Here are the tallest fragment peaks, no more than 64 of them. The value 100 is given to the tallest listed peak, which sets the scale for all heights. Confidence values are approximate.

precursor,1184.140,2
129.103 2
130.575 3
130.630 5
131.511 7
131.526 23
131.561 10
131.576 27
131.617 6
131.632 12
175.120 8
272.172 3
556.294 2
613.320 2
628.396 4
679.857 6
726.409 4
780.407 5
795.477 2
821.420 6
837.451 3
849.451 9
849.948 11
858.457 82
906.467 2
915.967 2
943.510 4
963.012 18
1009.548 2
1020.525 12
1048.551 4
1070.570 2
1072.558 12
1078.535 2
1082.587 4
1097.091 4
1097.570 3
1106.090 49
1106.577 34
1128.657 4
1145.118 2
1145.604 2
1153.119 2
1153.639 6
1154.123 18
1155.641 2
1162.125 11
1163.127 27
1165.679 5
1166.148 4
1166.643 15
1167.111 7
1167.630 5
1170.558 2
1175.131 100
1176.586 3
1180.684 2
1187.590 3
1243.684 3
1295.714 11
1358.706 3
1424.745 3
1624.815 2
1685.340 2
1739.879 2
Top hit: ALPAIADKPFRDEWETVRPR
How sure: 90%
Lower-ranked matches: none
Molecular formula: C107H167N31O30
Explained intensity: 41%
Backbone bonds with an ion: 8 of 19
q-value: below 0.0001
Observed mass: 2366.265 Da
Order taken from the database: A1-A6, K8-R11, W14-E15, T16-R18
Peaks accounted for: 175.120: y1, 272.172: y2, 628.396: y5, 849.451: y13-H2O++, 849.948: y13-NH3++, 858.457: y13++, 915.967: y14++, 943.510: y7, 1048.551: b18++, 1072.558: y8, 1097.091: b19++, 1170.558: y9-NH3, 1175.131: prec-H2O++, 1180.684: b11, 1187.590: y9, 1295.714: b12, 1424.745: b13, 1739.879: b15

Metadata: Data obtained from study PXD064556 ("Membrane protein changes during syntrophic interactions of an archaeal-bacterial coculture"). Species listed for the study: Nitratidesulfovibrio vulgaris str. Hildenborough and Methanococcus maripaludis S2. Sample conditions: material: whole cells; medium: CCMA medium, anaerobic, 37 °C; time: stationary phase. The proteins had been digested by trypsin. Spectra were acquired by HCD fragmentation; the instrument was Orbitrap Exploris 480.